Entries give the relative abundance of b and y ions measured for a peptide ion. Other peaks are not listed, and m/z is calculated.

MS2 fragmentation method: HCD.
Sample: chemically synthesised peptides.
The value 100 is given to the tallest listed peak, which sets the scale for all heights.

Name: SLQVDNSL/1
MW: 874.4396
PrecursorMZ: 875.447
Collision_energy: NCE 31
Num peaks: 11
201.12 46 b2
219.13 7 y2
329.18 100 b3
333.18 4 y3
428.25 17 b4
448.20 3 y4
543.28 10 b5
547.27 6 y5
657.32 12 b6
675.33 3 y6
744.35 8 b7

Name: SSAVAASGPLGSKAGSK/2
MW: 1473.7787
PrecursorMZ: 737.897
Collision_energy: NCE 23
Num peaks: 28
147.11 10 y1
234.14 3 y2
246.11 26 b3
291.17 14 y3
345.18 39 b4
362.20 12 y4
416.21 44 b5
487.25 34 b6
490.30 3 y5
530.29 12 y12++
565.81 48 y13++
574.28 28 b7
577.33 5 y6
615.35 34 y14++
631.30 18 b8
634.35 20 y7
650.86 25 y15++
664.84 4 b16++
841.44 6 b10
844.49 66 y9
901.51 91 y10
988.54 100 y11
1059.58 64 y12
1113.59 4 b13
1130.62 72 y13
1184.63 11 b14
1241.65 5 b15
1328.68 4 b16

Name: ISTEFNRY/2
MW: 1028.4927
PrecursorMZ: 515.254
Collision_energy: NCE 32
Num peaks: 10
182.08 56 y1
201.12 24 b2
338.18 3 y2
424.72 3 b7++
452.23 14 y3
599.29 58 y4
728.34 33 y5
829.38 69 y6
848.43 12 b7
916.42 100 y7

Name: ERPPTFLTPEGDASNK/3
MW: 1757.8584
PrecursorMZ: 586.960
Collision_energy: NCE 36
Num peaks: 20
147.11 14 y1
261.16 12 y2
286.15 17 b2
348.19 14 y3
364.69 5 b6++
383.20 3 b3
409.19 63 y8++
419.22 25 y4
421.23 11 b7++
459.71 5 y9++
471.76 13 b8++
534.25 5 y5
581.30 30 b5
591.27 45 y6
720.32 25 y7
728.37 94 b6
817.37 100 y8
841.46 41 b7
918.42 12 y9
942.50 19 b8

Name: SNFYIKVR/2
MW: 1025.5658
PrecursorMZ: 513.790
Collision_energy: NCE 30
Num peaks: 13
175.12 23 y1
202.08 92 b2
274.19 17 y2
339.72 16 y5++
349.15 40 b3
402.28 36 y3
413.25 50 y6++
470.27 17 y7++
512.21 8 b4
515.37 79 y4
625.30 2 b5
678.43 100 y5
825.50 66 y6

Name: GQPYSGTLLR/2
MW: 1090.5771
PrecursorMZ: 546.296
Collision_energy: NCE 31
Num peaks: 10
175.12 4 y1
186.09 25 b2
288.20 1 y2
401.29 1 y3
453.76 58 y8++
502.33 2 y4
559.36 11 y5
646.39 52 y6
809.45 26 y7
906.50 100 y8

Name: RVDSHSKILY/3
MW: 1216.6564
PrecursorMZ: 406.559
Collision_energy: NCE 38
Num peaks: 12
182.08 63 y1
256.18 11 b2
295.17 8 y2
298.15 31 b5++
341.67 22 b6++
371.20 100 b3
405.71 39 b7++
458.24 49 b4
462.26 23 b8++
595.29 34 b5
682.33 32 b6
810.42 11 b7

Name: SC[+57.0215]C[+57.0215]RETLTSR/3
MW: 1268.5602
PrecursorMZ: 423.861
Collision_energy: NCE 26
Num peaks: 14
175.12 10 y1
248.07 9 b2
262.15 5 y2
347.13 2 b5++
363.20 34 y3
397.65 5 b6++
431.74 9 y7++
476.28 14 y4
511.76 100 y8++
577.33 6 y5
591.77 36 y9++
693.24 2 b5
706.37 2 y6
794.29 9 b6

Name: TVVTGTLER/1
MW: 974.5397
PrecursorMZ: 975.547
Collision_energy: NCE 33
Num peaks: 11
175.12 100 y1
201.12 43 b2
300.19 14 b3
304.16 9 y2
401.24 9 b4
417.25 8 y3
458.26 7 b5
559.31 9 b6
575.31 14 y5
676.36 10 y6
775.43 7 y7

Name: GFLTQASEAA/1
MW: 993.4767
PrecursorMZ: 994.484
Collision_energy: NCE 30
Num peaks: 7
205.10 73 b2
318.18 97 b3
419.23 100 b4
576.26 19 y6
618.32 54 b6
705.36 34 b7
834.40 19 b8